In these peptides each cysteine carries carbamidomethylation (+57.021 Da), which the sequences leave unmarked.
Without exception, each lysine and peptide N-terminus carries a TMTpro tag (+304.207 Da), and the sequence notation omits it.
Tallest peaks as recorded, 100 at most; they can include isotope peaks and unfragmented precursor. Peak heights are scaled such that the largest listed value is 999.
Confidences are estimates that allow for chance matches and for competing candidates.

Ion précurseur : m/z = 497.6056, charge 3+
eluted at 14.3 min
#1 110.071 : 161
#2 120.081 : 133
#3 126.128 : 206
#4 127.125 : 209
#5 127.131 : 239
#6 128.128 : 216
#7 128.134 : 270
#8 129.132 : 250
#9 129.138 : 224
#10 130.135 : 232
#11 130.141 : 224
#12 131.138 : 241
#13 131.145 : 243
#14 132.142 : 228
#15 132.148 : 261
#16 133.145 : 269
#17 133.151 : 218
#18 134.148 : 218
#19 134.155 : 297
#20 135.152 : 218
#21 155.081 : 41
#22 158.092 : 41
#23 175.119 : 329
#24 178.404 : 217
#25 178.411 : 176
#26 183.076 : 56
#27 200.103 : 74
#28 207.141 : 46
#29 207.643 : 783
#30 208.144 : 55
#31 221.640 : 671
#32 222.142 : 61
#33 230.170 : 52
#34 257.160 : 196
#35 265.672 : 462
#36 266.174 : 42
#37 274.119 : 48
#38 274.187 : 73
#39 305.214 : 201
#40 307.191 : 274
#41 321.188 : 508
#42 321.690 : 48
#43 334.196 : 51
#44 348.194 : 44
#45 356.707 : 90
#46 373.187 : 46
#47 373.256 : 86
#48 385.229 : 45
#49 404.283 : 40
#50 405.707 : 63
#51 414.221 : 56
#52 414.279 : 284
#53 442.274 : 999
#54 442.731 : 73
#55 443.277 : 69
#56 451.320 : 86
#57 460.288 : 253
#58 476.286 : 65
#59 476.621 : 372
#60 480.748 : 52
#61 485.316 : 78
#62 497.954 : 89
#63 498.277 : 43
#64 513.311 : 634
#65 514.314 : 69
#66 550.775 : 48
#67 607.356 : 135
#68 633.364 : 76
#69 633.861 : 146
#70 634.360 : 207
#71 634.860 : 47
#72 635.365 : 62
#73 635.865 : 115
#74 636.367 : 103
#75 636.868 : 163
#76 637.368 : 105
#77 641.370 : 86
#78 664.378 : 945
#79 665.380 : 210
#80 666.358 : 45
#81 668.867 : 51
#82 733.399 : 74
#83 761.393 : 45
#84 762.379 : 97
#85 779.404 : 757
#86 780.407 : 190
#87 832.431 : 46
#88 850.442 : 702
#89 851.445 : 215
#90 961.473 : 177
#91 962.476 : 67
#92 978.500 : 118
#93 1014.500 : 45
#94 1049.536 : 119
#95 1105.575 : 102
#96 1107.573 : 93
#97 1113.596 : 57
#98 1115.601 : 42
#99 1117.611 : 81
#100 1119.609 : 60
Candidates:
#1 HAQAN(+0.98)GFSVVR (confidence 99%)
Monoisotopic mass: 1489.7962 Da
Mass error: -0.8 ppm
Matched intensity: 74%
Bond coverage: 10 of 10
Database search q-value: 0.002
Protein's organism: Homo sapiens
Neutral mass: 1489.795 Da
Stretches of unproven order: none
Assigned peaks:
175.119 y1
274.187 y2
373.256 y3
460.288 y4
607.356 y5
664.378 y6
779.404 y7
850.442 y8
978.500 y9
1049.536 y10
442.274 b1
221.640 b1++
513.311 b2
257.160 b2++
641.370 b3
321.188 b3++
356.707 b4++
414.221 b5++
442.731 b6++
158.092 y1-NH3
761.393 y7-H2O
762.379 y7-NH3
832.431 y8-H2O
961.473 y9-NH3
480.748 y9-H2O++
348.194 b4-NH3++
405.707 b5-NH3++
1014.500 b7-NH3
550.775 b8-H2O++
414.279 a1
485.316 a2
200.103 AQ internal
110.071 imm. H
120.081 imm. F
305.214 intact tag
126.128 reporter
127.125 reporter
127.131 reporter
128.128 reporter
128.134 reporter
129.132 reporter
129.138 reporter
130.135 reporter
130.141 reporter
131.138 reporter
131.145 reporter
132.142 reporter
132.148 reporter
133.145 reporter
133.151 reporter
134.148 reporter
134.155 reporter
135.152 reporter
222.142 b1++ 13C
321.690 b3++ 13C
443.277 b1 13C
514.314 b2 13C
665.380 y6 13C
780.407 y7 13C
851.445 y8 13C
962.476 y9-NH3 13C

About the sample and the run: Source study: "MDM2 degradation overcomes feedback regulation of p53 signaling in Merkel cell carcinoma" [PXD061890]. Sample species: Homo sapiens. The peptides come from proteins digested with trypsin. MS2 spectra: HCD, acquired on Orbitrap Fusion Lumos.